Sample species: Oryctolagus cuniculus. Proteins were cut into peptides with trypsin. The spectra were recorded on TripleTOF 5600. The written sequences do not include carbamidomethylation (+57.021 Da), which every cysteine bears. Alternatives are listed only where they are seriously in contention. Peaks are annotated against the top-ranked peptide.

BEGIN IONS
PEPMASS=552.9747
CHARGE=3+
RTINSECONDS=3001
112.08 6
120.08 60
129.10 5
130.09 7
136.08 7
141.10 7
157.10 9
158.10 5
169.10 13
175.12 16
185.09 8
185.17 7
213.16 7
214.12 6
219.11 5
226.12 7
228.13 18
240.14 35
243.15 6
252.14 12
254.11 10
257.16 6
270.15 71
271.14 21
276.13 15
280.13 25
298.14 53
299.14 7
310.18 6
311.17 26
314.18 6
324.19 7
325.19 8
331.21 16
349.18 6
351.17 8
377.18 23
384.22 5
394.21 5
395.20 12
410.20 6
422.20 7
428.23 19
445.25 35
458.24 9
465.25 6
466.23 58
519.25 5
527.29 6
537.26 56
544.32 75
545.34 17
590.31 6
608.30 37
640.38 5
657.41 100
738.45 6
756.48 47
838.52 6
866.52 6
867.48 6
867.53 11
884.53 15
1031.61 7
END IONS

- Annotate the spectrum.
  y1+ 175.12
y3+ 331.21
y4+ 445.25
y5+ 544.32
y6+ 657.41
y7+ 756.48
y8+ 884.53
y9+ 1031.61
y2-NH3+ 257.16
y3-NH3+ 314.18
y4-NH3+ 428.23
y5-NH3+ 527.29
y6-NH3+ 640.38
b3-H2O+ 298.14
b5-H2O+ 466.23
b6-H2O+ 537.26
b7-H2O+ 608.30
int(GV-CO) 129.10
int(GV) 157.10
int(VL) 213.16
int(VN) 214.12
int(AF) 219.11
int(QV) 228.13
int(PAA) 240.14
int(TPA-H2O) 252.14
int(TPA) 270.15
int(VNG) 271.14
int(FQ) 276.13
int(LVNG) 384.22
int(PAAAF) 458.24
immonium F 120.08

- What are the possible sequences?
  1. (ac)-ATTPAAAFQVLVNGVR, probability 0.99

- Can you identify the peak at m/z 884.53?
  The ion observed at m/z 884.53 is y8+. It represents the last 8 residues (QVLVNGVR), charge 1+.

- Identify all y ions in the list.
  y1, y3, y4, y5, y6, y7, y8 and y9.